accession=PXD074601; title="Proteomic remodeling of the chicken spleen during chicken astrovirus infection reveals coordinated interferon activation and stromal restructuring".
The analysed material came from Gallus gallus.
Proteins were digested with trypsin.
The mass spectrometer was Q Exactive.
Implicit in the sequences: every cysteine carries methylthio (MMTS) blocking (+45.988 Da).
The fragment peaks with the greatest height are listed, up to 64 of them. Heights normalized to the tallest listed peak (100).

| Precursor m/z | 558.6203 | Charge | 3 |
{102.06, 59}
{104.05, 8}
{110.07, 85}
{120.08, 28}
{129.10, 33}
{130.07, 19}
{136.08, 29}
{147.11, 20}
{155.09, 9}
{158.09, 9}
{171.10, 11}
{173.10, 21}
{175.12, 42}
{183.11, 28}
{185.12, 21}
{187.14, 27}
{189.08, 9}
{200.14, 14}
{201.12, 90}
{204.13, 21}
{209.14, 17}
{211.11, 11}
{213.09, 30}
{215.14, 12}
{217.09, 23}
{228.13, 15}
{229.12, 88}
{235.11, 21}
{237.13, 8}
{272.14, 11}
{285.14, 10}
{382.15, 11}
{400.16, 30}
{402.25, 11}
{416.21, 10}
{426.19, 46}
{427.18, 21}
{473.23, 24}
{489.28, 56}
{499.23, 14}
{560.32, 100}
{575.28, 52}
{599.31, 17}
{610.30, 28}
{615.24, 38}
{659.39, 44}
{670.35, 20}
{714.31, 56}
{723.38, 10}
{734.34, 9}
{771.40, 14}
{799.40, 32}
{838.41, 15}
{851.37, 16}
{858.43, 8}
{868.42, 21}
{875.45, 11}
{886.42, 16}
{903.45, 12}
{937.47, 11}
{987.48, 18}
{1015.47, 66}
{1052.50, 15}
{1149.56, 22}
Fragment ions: y3 +LNR (402.25), y4 +S (489.28), y5 +A (560.32), y6 +V (659.39), y8 +SE (875.45), b5 (599.31), b6 +A (670.35), b7 +E (799.40), b8 +S (886.42), b9 +E (1015.47), y1-NH3 (158.09), y2-NH3 (272.14), y7-NH3 (771.40), y8-NH3 (858.43), y9-NH3 (987.48), b8-H2O (868.42), b9-H2O²⁺ (499.23), immonium E (102.06)
First choice: ALREEAESEVASLNR
Confidence in the match: 0.99
Modified residues: none; Chemical formula: C68H116N22O27; Precursor mass error: +0.6 ppm; Intensity explained: 31%; Bonds covered: 8 of 14; Order not fixed by the main ion series: A1-E5, L13-R15